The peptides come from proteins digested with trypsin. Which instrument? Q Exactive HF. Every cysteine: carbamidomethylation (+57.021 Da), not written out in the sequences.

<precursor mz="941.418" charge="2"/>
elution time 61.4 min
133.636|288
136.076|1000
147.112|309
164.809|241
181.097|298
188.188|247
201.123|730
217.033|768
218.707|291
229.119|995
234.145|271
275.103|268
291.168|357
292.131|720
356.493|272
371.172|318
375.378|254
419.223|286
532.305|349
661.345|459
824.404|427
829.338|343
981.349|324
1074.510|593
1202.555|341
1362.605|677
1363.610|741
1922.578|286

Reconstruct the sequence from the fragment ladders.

The 2+ precursor ion, m/z 941.418, has neutral mass 1880.821 Da.

y series, C-terminal residue first, counted from water plus a proton (19.018):
y1 147.112: +128.094 = K
y2 234.145: +87.033 = S
y3 291.168: +57.023 = G
y4 419.223: +128.055 = Q
y5 532.305: +113.082 = L/I
y6 661.345: +129.040 = E
y7 824.404: +163.059 = Y
y9 1074.510: +250.106 = perhaps S + Y (order unknown)
y10 1202.555: +128.045 = Q
y11 1362.605: +160.050 = C(+57.02)
Taking the last y ion from MH+ leaves 519.22 = a gap of unknown composition

Combined: [gap 519.22]CQ[gap 250.106]YELQGSK. These steps give only the mass of each gap. Leu and Ile weigh the same, so both are written L.

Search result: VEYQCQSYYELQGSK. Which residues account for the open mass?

- VEYQ: calculated 519.233, observed 519.22
- SY: calculated 250.095, observed 250.106
Total: 1880.825 Da calculated, 1880.821 Da from the precursor.

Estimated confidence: firm, 99%
Ion assignments: y1 at 147.112; y2 at 234.145; y3 at 291.168; y4 at 419.223; y5 at 532.305; y6 at 661.345; y7 at 824.404; y9 at 1074.510; y10 at 1202.555; y11 at 1362.605; b2 at 229.119; a2 at 201.123; internal YQ at 292.131; immonium Y at 136.076; y11 M+1 at 1363.610